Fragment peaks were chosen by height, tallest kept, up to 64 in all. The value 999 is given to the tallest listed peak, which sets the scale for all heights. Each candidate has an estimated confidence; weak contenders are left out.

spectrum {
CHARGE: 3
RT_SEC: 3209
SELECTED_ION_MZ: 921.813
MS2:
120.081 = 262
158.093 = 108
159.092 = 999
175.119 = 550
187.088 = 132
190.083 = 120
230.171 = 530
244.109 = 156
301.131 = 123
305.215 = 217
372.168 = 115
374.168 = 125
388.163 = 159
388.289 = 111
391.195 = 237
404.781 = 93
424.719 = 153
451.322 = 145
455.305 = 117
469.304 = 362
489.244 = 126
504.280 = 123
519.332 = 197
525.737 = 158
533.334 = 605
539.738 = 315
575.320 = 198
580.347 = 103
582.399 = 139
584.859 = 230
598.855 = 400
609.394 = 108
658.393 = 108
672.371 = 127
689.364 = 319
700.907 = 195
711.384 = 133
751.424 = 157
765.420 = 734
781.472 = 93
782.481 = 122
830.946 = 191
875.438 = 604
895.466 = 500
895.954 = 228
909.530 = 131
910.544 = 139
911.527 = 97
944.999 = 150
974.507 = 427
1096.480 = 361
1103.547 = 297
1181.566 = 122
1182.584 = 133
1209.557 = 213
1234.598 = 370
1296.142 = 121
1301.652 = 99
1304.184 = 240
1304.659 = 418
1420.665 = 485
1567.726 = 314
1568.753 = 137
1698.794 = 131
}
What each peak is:
- y(1), 175.119
- y(3), 391.195
- y(4), 504.280
- y(5), 575.320
- y(6), 689.364
- y(7), 875.438
- y(8), 974.507
- y(9), 1103.547
- y(10), 1234.598
- y(12), 1420.665
- y(13), 1567.726
- y(14), 1698.794
- b(2)++, 404.781
- b(3)++, 469.304
- b(4)++, 533.334
- b(5)++, 598.855
- b(7)++, 700.907
- b(8)++, 765.420
- b(9)++, 830.946
- b(10)++, 895.466
- b(11)++, 944.999
- y(1)-NH3, 158.093
- y(3)-NH3, 374.168
- int(WN), 301.131
- int(WNA), 372.168
- immonium F, 120.081
- immonium W, 159.092
- tag ion, 305.215
Assignment: [TMTpro]-K[TMTpro]AEQMFGEMEVWNAISER
Confidence: high
Next best: nothing close
PTMs: a TMTpro tag on the N-terminus and a TMTpro tag on K1 | Molecular formula: C109[13C]14H193N27[15N]4O36S2 | Intensity explained: 60% | Bond coverage: 15 of 17 | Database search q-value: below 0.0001 | Species: Mus musculus | Order not shown by the fragments: K1-A2, S16-E17

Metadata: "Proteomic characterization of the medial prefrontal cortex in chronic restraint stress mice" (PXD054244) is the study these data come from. Taxonomy: Mus musculus. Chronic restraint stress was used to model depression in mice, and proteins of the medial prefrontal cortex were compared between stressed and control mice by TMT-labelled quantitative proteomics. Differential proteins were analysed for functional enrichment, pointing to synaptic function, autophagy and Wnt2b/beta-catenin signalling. Conditions of this sample: material: medial prefrontal cortex. Digestion: trypsin. MS instrument: Orbitrap Fusion Lumos.